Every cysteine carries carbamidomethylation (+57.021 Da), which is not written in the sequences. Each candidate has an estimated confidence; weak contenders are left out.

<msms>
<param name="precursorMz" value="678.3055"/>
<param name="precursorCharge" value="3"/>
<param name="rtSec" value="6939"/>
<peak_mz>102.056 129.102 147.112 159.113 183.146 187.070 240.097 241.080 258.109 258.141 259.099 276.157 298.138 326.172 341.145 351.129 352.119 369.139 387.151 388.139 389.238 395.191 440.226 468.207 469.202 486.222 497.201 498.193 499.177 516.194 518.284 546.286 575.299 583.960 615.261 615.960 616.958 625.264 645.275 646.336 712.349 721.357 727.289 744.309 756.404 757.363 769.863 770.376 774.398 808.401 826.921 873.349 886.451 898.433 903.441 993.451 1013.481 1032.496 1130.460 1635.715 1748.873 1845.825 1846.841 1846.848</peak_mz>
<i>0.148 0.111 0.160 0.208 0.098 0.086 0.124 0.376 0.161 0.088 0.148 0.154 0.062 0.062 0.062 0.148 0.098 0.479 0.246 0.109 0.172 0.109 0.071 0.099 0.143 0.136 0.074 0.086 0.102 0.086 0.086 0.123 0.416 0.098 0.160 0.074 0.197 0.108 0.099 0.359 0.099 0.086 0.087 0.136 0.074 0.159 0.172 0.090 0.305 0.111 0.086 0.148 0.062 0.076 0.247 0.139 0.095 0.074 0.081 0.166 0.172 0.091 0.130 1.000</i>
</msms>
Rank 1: EEQVEEEEQEQAGEIEK [90%]
Mods: none; Chemical formula: C82H129N21O39; Precursor error: +9.3 ppm; Bonds covered: 13 of 16; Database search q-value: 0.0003; Measured neutral mass: 2031.895 Da; Order not fixed by the main ion series: E1-Q3, E8-Q9
Fragment ions: a1 = 102.056 | y1-H2O = 129.102 | y1 = 147.112 | int GE = 187.070 | int EQ-H2O = 240.097 | b2-H2O = 241.080 | int EQ = 258.109 | y2-H2O = 258.141 | y2 = 276.157 | b3-H2O = 369.139 | b3 = 387.151 | y3 = 389.238 | b4-H2O = 468.207 | b4-NH3 = 469.202 | b4 = 486.222 | int EEEQ = 516.194 | y4 = 518.284 | y5 = 575.299 | b5 = 615.261 | y6 = 646.336 | b6-NH3 = 727.289 | b6 = 744.309 | y7-H2O = 756.404 | y7-NH3 = 757.363 | y7 = 774.398 | b7 = 873.349 | y8 = 903.441 | y9-H2O = 1013.481 | b9 = 1130.460

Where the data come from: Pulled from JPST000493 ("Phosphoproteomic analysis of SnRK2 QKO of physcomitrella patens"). Sample conditions: organism: Physcomitrella patens. Proteins were proteolysed with trypsin. MS/MS acquired on TripleTOF 5600.